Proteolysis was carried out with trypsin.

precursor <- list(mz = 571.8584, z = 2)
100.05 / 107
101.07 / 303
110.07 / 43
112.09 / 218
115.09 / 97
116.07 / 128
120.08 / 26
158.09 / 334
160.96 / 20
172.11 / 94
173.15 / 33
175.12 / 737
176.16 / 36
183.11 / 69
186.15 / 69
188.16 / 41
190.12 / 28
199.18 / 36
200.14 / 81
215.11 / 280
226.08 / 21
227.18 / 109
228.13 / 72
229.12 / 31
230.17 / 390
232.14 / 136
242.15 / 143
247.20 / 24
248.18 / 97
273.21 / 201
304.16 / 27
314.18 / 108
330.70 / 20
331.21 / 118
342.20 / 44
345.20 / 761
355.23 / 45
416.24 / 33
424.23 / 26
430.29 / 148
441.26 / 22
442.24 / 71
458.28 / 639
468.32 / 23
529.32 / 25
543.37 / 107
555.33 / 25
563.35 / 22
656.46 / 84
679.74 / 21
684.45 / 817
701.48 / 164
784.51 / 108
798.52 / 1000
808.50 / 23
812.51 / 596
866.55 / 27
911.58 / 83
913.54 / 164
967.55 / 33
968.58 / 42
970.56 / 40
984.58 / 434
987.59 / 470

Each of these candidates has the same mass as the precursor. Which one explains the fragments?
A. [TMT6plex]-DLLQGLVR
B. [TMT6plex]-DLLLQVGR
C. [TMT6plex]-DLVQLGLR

[TMT6plex]-DLLLQVGR, choice B. Count the b and y ions that match: 4 for A, 9 for B and 4 for C.

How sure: near certain
Fragment annotation:
mz,ion
101.07,Q immonium
112.09,R-NH3 immonium
158.09,y1-NH3
175.12,y1
199.18,LL-CO internal
200.14,QV-CO internal
215.11,y2-NH3
227.18,LL internal
228.13,QV internal
230.17,whole tag
232.14,y2
242.15,LQ internal
314.18,y3-NH3
331.21,y3
345.20,b1
355.23,LLQ internal
430.29,a2
442.24,y4-NH3
458.28,b2
468.32,LLLQ internal
543.37,a3
555.33,y5-NH3
563.35,precursor-NH3^2
656.46,a4
684.45,b4
784.51,a5
798.52,y7
812.51,b5
911.58,b6